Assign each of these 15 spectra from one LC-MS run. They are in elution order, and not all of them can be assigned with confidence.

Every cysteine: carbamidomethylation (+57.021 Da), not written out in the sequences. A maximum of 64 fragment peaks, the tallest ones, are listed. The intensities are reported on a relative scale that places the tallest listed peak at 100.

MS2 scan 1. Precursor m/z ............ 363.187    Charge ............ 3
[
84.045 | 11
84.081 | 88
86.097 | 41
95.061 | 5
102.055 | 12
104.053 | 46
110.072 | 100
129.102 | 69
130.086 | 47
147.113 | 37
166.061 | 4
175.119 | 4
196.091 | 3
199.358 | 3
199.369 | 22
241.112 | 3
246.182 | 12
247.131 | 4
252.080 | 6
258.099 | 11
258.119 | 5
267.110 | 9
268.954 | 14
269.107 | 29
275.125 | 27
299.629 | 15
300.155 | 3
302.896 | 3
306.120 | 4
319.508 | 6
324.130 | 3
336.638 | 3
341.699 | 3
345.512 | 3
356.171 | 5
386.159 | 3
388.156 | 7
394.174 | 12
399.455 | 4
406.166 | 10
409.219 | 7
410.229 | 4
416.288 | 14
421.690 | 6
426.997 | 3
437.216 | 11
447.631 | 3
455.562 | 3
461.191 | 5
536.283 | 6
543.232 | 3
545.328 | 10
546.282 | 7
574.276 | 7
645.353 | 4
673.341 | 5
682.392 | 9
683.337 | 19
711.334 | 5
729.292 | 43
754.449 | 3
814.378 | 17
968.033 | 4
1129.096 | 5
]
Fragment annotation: y1 147.113, y2 246.182, y4 416.288, y5 545.328, y6 682.392, y6++ 341.699, y7++ 410.229, y8+++ 319.508, b2 269.107, b3 406.166, b4 543.232, b5++ 336.638, b6 729.292, b7++ 421.690, y1-H2O 129.102, y1-NH3 130.086, b3-H2O 388.156, a2 241.112, int(HH-CO) 247.131, int(HE) 267.110, int(HH) 275.125, int(EGL) 300.155, int(HEG-H2O) 306.120, int(HEG) 324.130, int(HEGL) 437.216, int(HHEG) 461.191, E-H2O immonium 84.045, K-NH3 immonium 84.081, L/I immonium 86.097, E immonium 102.055, M immonium 104.053, H immonium 110.072
Proposed peptides:
1. MHHHEGLVK (99%)

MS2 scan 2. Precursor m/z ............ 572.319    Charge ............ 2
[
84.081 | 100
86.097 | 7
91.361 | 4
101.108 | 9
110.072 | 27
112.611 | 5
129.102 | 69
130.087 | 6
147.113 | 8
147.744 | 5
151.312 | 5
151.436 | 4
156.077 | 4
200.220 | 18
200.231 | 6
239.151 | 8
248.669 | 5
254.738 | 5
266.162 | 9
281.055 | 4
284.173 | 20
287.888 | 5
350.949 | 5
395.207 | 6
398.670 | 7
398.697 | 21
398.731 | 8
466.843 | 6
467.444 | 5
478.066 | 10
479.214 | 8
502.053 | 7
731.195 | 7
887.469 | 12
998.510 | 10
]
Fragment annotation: y1 147.113, y2 284.173, y7 887.469, y1-H2O 129.102, y1-NH3 130.087, y2-H2O 266.162, y3-NH3 395.207, y8-NH3 998.510, b2-H2O 239.151, a1 101.108, K-NH3 immonium 84.081, L/I immonium 86.097, H immonium 110.072
Proposed peptides:
1. KQNTLFQHK (90%)

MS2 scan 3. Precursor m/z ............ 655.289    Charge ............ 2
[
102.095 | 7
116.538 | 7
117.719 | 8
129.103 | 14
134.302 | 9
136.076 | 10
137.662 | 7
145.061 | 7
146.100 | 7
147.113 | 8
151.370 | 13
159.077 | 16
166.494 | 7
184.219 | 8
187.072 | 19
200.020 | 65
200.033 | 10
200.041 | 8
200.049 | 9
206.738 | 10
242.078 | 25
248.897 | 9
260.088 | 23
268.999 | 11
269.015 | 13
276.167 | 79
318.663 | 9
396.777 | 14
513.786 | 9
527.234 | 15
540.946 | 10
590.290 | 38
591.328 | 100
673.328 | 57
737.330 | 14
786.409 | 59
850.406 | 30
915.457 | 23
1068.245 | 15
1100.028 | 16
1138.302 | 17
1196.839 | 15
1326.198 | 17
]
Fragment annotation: y2 276.167, y5 590.290, y6 737.330, y7 850.406, b2 145.061, b3 260.088, y6-CH4SO 673.328, y7-CH4SO 786.409, y8-CH4SO 915.457, b3-H2O 242.078
Proposed peptides:
1. GSDAELM[+15.9949]AQDTR (99%)

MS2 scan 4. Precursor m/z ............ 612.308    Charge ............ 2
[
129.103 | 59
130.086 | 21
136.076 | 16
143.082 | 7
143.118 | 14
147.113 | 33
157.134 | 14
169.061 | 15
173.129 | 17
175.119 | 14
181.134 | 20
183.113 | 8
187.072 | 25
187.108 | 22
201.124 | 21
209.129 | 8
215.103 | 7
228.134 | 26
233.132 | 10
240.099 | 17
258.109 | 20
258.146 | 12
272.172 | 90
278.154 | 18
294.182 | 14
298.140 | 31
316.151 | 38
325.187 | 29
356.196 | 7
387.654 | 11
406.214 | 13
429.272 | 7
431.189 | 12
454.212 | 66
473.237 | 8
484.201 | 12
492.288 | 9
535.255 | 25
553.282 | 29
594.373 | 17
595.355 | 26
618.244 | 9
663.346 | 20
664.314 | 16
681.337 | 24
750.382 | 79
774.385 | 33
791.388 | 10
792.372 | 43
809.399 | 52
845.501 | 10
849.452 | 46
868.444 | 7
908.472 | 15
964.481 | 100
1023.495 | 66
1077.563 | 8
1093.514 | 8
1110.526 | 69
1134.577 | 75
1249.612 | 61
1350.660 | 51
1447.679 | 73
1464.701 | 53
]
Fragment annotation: y1 147.113, y2 294.182, y3 454.212, y4 553.282, y5 681.337, y6 809.399, y7 908.472, y8 1023.495, y9 1110.526, b2 201.124, b3 316.151, y1-H2O 129.103, y1-NH3 130.086, y5-NH3 664.314, y6-NH3 792.372, b2-H2O 183.113, b3-H2O 298.140, a2 173.129, int(VQQ) 356.196
Proposed peptides:
1. LSDVQQVCFK (99%)
Further peaks fit a co-eluting peptide: EGAINTDGLDVSKEQMK (3+, m/z 612.30): b2 187.072, b3 258.109, y2 278.154, y3 406.214, y4 535.255, y5 663.346, y6 750.382, y7 849.452, y8 964.481, y9 1077.563, y10 1134.577, y11 1249.612, y12 1350.660, y13 1464.701

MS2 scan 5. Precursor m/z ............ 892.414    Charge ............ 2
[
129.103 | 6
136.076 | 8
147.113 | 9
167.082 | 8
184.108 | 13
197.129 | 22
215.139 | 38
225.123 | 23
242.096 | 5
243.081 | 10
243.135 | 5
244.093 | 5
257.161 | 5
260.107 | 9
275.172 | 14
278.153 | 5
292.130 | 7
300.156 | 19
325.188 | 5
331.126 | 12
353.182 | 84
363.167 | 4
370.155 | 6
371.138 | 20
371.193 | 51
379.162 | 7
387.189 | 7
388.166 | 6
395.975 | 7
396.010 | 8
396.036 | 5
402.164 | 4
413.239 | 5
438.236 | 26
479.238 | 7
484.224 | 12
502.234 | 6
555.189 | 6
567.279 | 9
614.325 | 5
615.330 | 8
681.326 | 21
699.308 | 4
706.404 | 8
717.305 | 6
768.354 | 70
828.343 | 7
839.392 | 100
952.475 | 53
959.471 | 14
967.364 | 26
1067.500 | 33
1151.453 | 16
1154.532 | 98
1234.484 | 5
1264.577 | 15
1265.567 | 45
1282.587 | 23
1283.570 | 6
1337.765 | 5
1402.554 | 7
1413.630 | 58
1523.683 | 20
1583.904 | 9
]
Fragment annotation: y1 147.113, y2 275.172, y3 438.236, y4 567.279, y5 681.326, y6 768.354, y7 839.392, y8 952.475, y9 1067.500, y10 1154.532, y11 1282.587, y12 1413.630, b2 243.135, b3 371.193, b4 502.234, y1-H2O 129.103, y2-H2O 257.161, y11-H2O 1264.577, y11-NH3 1265.567, y13-H2O 1523.683, b2-H2O 225.123, b3-H2O 353.182, b4-H2O 484.224, b6-H2O 699.308, a2 215.139, int(NE) 244.093, int(QM) 260.107, int(YQ) 292.130, int(DIA) 300.156, int(QSD) 331.126, int(SDIA) 387.189, int(QMQ) 388.166, int(ASNE) 402.164, Y immonium 136.076
Proposed peptides:
1. EIQMQSDIASNEYQK (99%)

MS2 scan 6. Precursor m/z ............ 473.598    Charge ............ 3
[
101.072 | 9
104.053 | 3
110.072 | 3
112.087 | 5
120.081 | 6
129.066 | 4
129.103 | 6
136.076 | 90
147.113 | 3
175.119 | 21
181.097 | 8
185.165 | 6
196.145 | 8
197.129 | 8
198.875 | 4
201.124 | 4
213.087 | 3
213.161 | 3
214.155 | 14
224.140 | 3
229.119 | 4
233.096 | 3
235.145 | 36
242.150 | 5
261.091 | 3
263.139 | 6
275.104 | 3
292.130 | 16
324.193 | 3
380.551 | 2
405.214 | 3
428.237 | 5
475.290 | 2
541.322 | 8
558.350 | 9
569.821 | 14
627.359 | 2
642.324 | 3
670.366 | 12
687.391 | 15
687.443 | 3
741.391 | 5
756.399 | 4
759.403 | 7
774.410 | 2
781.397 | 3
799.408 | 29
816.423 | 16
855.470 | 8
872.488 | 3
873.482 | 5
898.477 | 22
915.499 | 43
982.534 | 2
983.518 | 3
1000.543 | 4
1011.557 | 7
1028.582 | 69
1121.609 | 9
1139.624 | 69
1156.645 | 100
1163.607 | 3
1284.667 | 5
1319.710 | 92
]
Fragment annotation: y1 175.119, y4 558.350, y5 687.391, y7 915.499, y8 1028.582, y9 1156.645, y10 1319.710, b2 263.139, y3-NH3 428.237, y4-NH3 541.322, y5-NH3 670.366, y6-NH3 799.408, y7-NH3 898.477, y8-NH3 1011.557, y9-NH3 1139.624, y9-H2O++ 569.821, a2 235.145, int(IV-CO) 185.165, int(VE-CO) 201.124, int(IV) 213.161, int(QI-CO) 214.155, int(VE) 229.119, int(QI) 242.150, int(YQ) 292.130, int(YQI) 405.214, Q immonium 101.072, R-NH3 immonium 112.087, Y immonium 136.076
Proposed peptides:
1. VYQIVEEINRR (99%)

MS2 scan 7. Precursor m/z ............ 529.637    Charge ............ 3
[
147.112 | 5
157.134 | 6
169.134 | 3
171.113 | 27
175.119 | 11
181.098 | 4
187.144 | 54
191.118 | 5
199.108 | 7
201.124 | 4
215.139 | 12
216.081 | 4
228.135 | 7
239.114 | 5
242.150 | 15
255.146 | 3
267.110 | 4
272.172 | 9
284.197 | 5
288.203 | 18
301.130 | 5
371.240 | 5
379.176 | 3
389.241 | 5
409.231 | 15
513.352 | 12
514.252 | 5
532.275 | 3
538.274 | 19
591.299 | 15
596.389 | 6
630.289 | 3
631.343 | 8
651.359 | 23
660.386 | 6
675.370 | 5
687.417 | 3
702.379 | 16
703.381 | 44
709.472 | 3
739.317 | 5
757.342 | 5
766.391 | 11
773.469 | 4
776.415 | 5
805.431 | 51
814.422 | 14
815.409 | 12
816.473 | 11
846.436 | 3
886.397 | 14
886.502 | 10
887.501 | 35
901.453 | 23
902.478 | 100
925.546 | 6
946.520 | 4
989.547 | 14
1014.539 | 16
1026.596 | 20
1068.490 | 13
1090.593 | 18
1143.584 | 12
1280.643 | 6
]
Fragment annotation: y1 175.119, y4 513.352, y5 660.386, y6 773.469, y8 989.547, y9 1090.593, b2 171.113, b3 284.197, y5-CH4SO 596.389, y6-CH4SO 709.472, y8-CH4SO 925.546, y9-CH4SO 1026.596
Proposed peptides:
1. AVINVTSEIM[+15.9949]PLKR (90%)
Further peaks fit a co-eluting peptide: TLFATHYHELSYLEHPR (4+, m/z 529.27): b2 215.139, y2 272.172, y3 409.231, y4 538.274, y5 651.359, y6 814.422, y7 901.453, y8 1014.539, y9 1143.584, y10 1280.643

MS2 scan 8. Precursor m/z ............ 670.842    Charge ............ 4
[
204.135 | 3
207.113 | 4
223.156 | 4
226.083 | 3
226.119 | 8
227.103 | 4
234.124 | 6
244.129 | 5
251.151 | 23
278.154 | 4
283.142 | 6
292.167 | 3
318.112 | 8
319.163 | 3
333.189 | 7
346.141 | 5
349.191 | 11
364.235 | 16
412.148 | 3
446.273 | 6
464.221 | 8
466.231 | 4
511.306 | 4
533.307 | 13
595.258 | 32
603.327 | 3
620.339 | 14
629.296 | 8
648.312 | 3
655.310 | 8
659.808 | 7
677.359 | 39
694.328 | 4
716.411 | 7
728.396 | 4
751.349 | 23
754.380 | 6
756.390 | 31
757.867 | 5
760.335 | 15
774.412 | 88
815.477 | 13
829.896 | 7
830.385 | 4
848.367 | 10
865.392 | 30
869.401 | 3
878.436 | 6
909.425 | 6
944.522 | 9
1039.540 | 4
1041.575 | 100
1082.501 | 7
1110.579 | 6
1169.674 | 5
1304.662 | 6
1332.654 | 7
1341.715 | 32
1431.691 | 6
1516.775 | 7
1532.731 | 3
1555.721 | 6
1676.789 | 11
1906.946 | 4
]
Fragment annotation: y3 333.189, y4 446.273, y5 533.307, y6 620.339, y7 677.359, y8 774.412, b2 251.151, b3 364.235, b4 511.306, b7 756.390, b13 1332.654, b15 1516.775, b18 1906.946, a2 223.156, a7 728.396, a13 1304.662
Proposed peptides:
1. IHLFMGGIGPDGHIAFNEPGSSLASR (90%)
Further peaks fit a co-eluting peptide: YKDTFVDGIDKDANSFNGVMDAMK (4+, m/z 671.06): y2 278.154, b2 292.167, y3 349.191, y4 464.221, y5 595.258, b5 655.310, y6 694.328, y7 751.349, b6 754.380, y8 865.392, b7 869.401

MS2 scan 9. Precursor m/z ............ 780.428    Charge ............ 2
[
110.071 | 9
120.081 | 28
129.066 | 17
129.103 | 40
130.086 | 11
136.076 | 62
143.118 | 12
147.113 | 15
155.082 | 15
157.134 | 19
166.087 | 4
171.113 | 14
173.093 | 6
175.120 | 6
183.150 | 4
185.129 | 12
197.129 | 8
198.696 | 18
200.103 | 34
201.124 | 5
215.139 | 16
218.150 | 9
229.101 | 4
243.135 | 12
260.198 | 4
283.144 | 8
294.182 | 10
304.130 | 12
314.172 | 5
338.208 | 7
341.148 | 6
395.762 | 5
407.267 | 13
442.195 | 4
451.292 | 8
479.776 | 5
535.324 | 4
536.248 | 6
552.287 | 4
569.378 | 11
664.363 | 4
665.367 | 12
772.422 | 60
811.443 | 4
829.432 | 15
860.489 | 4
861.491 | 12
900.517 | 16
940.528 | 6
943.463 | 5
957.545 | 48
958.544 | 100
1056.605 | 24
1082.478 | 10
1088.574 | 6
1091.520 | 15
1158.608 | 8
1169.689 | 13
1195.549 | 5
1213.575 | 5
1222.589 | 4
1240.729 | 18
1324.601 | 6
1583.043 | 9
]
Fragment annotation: y1 147.113, y5 664.363, y7 860.489, y8 957.545, y9 1088.574, b2 171.113, y1-H2O 129.103, y1-NH3 130.086, y8-NH3 940.528, a2 143.118, F immonium 120.081
Proposed peptides:
1. GILSTMPPVLQFEK (90%)
Further peaks fit a co-eluting peptide: GAAIELSDGSTVHSDITILAIGVKPENTLAK (4+, m/z 780.93): b2 129.066, b3 200.103, y2 218.150, y7 772.422, y8 900.517, y10 1056.605, y11 1169.689, y12 1240.729

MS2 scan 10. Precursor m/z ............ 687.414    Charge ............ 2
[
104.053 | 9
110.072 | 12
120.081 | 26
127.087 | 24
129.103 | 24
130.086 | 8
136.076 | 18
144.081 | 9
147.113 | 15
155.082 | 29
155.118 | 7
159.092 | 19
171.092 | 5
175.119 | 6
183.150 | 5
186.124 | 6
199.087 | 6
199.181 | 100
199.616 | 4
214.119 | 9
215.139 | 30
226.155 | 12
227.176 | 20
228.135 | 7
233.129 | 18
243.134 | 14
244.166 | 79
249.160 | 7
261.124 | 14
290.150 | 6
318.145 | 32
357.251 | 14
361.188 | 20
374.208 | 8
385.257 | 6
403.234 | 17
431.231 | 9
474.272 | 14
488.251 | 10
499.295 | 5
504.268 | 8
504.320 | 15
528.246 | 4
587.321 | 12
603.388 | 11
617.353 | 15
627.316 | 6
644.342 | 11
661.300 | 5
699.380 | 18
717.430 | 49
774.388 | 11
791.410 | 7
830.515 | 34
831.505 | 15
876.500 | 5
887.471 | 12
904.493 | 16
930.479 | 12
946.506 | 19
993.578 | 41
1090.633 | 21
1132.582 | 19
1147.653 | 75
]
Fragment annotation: y1 147.113, y2 244.166, y3 357.251, y4 504.320, y5 603.388, y6 717.430, y7 830.515, y8 993.578, y9 1090.633, y10 1147.653, b2 227.176, y1-H2O 129.103, y1-NH3 130.086, y2-H2O 226.155, a2 199.181, int(GP-CO) 127.087, int(GP) 155.082, int(NV-CO) 186.124, int(NV) 214.119, int(IN) 228.135, int(PY-CO) 233.129, int(PY) 261.124, int(GPY) 318.145, int(NVF) 361.188, int(PYI) 374.208, int(IGPY) 431.231, int(INVF) 474.272, int(PYIN) 488.251, int(PYINV) 587.321, F immonium 120.081, Y immonium 136.076
Proposed peptides:
1. IIGPYINVFLPK (99%)

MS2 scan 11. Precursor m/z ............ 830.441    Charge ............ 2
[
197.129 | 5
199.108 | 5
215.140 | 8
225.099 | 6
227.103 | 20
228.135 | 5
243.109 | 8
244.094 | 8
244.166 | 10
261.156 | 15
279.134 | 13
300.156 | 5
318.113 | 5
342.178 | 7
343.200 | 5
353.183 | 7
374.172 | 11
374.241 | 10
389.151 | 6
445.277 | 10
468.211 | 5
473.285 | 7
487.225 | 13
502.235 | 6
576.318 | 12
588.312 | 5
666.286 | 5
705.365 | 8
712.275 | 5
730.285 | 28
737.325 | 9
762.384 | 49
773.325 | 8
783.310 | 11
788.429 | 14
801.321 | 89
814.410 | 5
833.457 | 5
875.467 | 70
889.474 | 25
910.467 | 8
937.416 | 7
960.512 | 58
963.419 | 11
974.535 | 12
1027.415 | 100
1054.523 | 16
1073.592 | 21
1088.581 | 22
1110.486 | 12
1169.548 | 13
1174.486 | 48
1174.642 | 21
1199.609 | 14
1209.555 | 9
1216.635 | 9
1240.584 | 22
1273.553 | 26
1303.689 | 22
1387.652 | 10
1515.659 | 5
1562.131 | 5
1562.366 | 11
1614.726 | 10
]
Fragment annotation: y4 473.285, y5 588.312, y7 788.429, y8 889.474, y9 960.512, y10 1073.592, y11 1174.642, y12 1303.689
Proposed peptides:
1. WGIETIATSLDVAQR (99%)
Further peaks fit a co-eluting peptide: HSAM[+15.9949]TADAPEFVQNVLGEMALNK (3+, m/z 830.40): b2 225.099, y2 261.156, y3 374.241, y4 445.277, y5 576.318, y6 705.365, b7 730.285, y7 762.384, b8 801.321, y8 875.467, y9 974.535, b10 1027.415, y10 1088.581, b11 1174.486, y11 1216.635, b12 1273.553, b14 1515.659, b15 1614.726

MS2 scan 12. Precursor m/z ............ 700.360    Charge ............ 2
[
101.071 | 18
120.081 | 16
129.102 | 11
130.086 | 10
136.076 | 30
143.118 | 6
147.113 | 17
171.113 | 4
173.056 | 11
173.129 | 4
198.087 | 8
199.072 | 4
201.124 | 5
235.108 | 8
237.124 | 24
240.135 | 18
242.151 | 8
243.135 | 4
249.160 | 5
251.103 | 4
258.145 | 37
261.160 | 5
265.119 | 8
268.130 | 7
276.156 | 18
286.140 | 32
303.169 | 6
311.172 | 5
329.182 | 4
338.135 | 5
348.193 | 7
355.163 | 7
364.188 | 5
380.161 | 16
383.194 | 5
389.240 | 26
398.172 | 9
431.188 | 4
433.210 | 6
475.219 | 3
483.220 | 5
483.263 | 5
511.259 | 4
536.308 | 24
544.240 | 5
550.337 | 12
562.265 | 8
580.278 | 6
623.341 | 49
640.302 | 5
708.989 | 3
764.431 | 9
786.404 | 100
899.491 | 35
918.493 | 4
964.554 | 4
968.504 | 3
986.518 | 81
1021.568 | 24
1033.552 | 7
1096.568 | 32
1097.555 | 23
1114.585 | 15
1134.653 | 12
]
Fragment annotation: y1 147.113, y2 276.156, y3 389.240, y4 536.308, y5 623.341, y6 786.404, y7 899.491, y8 986.518, y9 1114.585, b2 173.056, b3 286.140, y1-H2O 129.102, y1-NH3 130.086, y8-H2O 968.504, y9-H2O 1096.568, y9-NH3 1097.555, b3-H2O 268.130, b5-H2O 483.220, a3 258.145, int(GL-CO) 143.118, int(GL) 171.113, int(SI-CO) 173.129, int(SI) 201.124, int(SF) 235.108, int(LQ) 242.151, int(LE) 243.135, int(YS) 251.103, int(FL) 261.160, int(LQS-H2O) 311.172, int(LQS) 329.182, int(SFL) 348.193, int(SIY) 364.188, int(YSF-H2O) 380.161, int(YSF) 398.172, int(IYSF) 511.259, Q immonium 101.071, F immonium 120.081, Y immonium 136.076
Proposed peptides:
1. DGLQSIYSFLEK (99%)

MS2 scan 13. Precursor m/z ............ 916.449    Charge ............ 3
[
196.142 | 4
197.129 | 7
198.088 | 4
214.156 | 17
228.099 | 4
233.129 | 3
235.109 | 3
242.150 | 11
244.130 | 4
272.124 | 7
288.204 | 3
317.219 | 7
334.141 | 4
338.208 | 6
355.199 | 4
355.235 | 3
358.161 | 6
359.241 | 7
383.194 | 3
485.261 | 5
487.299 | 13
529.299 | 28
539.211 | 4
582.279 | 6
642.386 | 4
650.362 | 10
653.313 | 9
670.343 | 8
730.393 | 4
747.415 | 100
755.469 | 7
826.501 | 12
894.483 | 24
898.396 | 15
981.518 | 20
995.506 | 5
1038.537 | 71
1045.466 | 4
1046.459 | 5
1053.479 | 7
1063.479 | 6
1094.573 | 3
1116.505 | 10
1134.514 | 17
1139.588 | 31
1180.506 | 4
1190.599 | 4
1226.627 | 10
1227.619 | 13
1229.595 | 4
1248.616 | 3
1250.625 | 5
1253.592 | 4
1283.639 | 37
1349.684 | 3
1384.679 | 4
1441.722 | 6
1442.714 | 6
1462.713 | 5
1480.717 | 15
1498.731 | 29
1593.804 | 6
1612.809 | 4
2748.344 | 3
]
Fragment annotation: y9 1053.479, y11 1253.592, y10-H2O 1134.514
Proposed peptides:
1. LLVGSQNGTTNFYVTVYDVLDGDEK (60%)
Further peaks fit a co-eluting peptide: QILEDAMDFALGGTGSTGSFPYGAALR (3+, m/z 915.78): b2 242.150, y2 288.204, b3 355.235, y3 359.241, y5 487.299, y6 650.362, b6 670.343, y7 747.415, y8 894.483, y9 981.518, y10 1038.537, b9 1063.479, y11 1139.588, y13 1283.639, y14 1384.679, y16 1498.731

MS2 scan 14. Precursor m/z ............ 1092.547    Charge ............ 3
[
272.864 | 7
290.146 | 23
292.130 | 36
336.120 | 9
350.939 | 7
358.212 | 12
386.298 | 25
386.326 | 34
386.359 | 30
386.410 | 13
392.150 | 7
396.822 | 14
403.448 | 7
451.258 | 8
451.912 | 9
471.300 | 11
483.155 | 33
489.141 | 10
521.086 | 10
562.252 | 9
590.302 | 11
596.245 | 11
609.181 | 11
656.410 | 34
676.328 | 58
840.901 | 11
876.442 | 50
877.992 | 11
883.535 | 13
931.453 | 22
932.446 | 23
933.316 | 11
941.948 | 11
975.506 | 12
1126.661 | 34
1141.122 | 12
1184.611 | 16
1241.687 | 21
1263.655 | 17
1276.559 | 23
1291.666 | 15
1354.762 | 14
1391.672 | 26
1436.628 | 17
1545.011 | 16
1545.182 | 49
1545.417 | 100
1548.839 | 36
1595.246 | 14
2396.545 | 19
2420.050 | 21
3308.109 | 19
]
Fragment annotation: y6 656.410, y8 883.535, y11 1126.661, y12 1241.687, y13 1354.762, y15 1548.839, b3 336.120, b4 483.155, b5 596.245
Proposed peptides:
1. DGYM[+15.9949]LVDVSEAAEFAIGHIDGSVNIPLGTIR (90%)
Further peaks fit a co-eluting peptide: GIDFEIEQGAFVSISGPSGSGK (2+, m/z 1091.54): b5 562.252, y8 676.328, y10 876.442, y11 975.506

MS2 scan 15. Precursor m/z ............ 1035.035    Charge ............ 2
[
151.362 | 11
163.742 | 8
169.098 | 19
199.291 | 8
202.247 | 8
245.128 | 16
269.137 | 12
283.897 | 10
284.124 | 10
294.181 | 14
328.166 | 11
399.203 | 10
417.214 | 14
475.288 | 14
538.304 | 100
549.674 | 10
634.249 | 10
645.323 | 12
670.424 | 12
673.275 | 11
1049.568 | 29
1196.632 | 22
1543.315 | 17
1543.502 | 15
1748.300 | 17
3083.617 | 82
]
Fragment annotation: y2 294.181, y4 538.304, y9 1049.568, y10 1196.632, b2 169.098, b4 417.214, b6 645.323, b4-H2O 399.203, int(PF) 245.128
Proposed peptides:
1. APFTLDIDFPLVSDPFFK (90%)

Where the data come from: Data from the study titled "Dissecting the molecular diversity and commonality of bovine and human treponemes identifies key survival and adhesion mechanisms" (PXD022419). The sample: organism: Treponema phagedenis; material: cell pellet. The protein sample was treated with trypsin for digestion. The mass spectrometer was Q Exactive.